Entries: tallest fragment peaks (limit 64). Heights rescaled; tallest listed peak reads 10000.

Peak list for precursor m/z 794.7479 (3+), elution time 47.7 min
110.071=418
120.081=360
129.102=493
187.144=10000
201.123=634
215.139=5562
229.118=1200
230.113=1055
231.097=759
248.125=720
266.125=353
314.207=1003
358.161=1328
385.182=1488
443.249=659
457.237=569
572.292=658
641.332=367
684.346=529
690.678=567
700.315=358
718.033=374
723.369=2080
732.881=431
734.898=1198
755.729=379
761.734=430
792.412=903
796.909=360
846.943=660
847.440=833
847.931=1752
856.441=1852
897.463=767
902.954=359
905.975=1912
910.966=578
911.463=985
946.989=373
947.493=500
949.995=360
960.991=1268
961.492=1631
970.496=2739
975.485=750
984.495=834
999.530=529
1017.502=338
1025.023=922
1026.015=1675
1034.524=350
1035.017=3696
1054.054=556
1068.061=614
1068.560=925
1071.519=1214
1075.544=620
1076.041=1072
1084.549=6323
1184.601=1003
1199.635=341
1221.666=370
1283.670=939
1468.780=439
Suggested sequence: TIVEEVQDGKVISSREQVHQT - 99%
PTMs: none | Chemical formula: C100H168N30O37 | Theoretical neutral mass: 2381.2187 Da | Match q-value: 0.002 | Protein match: Keratin, type I cytoskeletal 17 (KRT17, Q04695) | Location: 410-430 | Taxon: Homo sapiens | Observed mass: 2381.222 Da | Residues whose order the peaks leave open: T1-I2, G9-K10, S14-Q17, Q20-T21
Peak assignments:
a2 187.14
y19^2+ 1084.55
b2 215.14
y18^2+ 1035.02
y17^2+ 970.50
y19^3+ 723.37
y16^2+ 905.98
y15^2+ 856.44
y15-NH3^2+ 847.93
y18-H2O^2+ 1026.02
y17-H2O^2+ 961.49
y3 385.18
internal-VEE 358.16
y9 1071.52
internal-VE 229.12
y13^2+ 734.90
y19-NH3^2+ 1076.04
y2-H2O 230.11
y10 1184.60
b3 314.21
y11 1283.67
b19^2+ isotope 1068.56
y14^2+ 792.41
y8 984.50
y15-H2O^2+ 847.44
y2-NH3 231.10
y2 248.13
b4 443.25
b5 572.29
internal-IS 201.12
y19-H2O^2+ 1075.54
b19^2+ 1068.06
b18^2+ 999.53
y13 1468.78
imm. H 110.07
b17^2+ 950.00
internal-HQ 266.13

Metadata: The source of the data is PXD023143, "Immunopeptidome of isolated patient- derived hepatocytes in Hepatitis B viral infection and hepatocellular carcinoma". Origin (species): Homo sapiens. Experimental condition: extract: HLA-I bound peptides (immunoprecipitation). Data were acquired on peptides that had not been treated with a protease. Instrument and fragmentation method: Orbitrap Fusion Lumos, HCD.